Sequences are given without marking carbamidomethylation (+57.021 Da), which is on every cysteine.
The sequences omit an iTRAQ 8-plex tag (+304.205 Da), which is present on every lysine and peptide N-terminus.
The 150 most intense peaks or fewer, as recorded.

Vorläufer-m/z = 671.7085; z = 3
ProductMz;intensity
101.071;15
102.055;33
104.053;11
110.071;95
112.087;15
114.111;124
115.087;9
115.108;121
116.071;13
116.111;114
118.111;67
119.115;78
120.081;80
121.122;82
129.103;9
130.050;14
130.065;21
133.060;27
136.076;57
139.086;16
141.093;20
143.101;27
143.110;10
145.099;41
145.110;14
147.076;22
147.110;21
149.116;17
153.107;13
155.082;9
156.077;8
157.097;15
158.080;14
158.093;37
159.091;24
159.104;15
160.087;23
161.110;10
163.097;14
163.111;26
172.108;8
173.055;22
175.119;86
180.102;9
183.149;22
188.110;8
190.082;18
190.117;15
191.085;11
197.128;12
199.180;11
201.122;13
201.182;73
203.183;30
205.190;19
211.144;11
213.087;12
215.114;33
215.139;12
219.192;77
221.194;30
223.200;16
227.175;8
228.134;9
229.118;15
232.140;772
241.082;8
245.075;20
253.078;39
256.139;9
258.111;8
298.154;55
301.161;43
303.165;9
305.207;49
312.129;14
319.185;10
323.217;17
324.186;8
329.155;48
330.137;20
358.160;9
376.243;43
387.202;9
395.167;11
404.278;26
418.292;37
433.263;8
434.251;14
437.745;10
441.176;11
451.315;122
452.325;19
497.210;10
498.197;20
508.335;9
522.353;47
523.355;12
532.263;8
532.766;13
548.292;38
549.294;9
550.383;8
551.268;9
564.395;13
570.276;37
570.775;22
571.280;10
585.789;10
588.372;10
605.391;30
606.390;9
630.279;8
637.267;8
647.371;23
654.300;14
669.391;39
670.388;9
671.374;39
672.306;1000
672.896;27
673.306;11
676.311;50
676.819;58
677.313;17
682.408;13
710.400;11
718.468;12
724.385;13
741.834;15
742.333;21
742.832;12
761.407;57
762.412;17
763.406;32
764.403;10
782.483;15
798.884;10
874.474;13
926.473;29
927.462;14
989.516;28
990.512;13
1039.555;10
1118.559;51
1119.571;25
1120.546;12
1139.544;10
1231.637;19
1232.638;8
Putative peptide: AGDVNLDELIM[Oxidation]AK, probability 90%
Modified residues: oxidation on M11 | Error: -1.8 ppm | Protein match: 26S protease regulatory subunit 4 (C7M84_023157, A0A3R7NCQ6) | Cleavage: one end was not made by the enzyme | Order not fixed by the main ion series: none
Annotated peaks:
- 451.315: y1
- 522.353: y2
- 669.391: y3
- 782.483: y4
- 376.243: b1
- 433.263: b2
- 548.292: b3
- 647.371: b4
- 761.407: b5
- 874.474: b6
- 989.516: b7
- 1118.559: b8
- 1231.637: b9
- 605.391: y3-CH4SO
- 102.055: Imm-E
- 104.053: Imm-M
- 114.111: tag reporter
- 115.108: tag reporter
- 116.111: tag reporter
- 118.111: tag reporter
- 119.115: tag reporter
- 121.122: tag reporter
- 523.355: y2 13C
- 549.294: b3 13C
- 606.390: y3-CH4SO 13C
- 762.412: b5 13C
- 990.512: b7 13C
- 1119.571: b8 13C
- 1232.638: b9 13C

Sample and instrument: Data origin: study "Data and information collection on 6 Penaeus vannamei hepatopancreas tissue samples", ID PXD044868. The analysed material came from Penaeus vannamei. Sample details: material: hepatopancreas; treatment: white spot syndrome virus infection; time: 12 h post infection. Digestion was done with trypsin. Mass spectrometer: Q Exactive HF.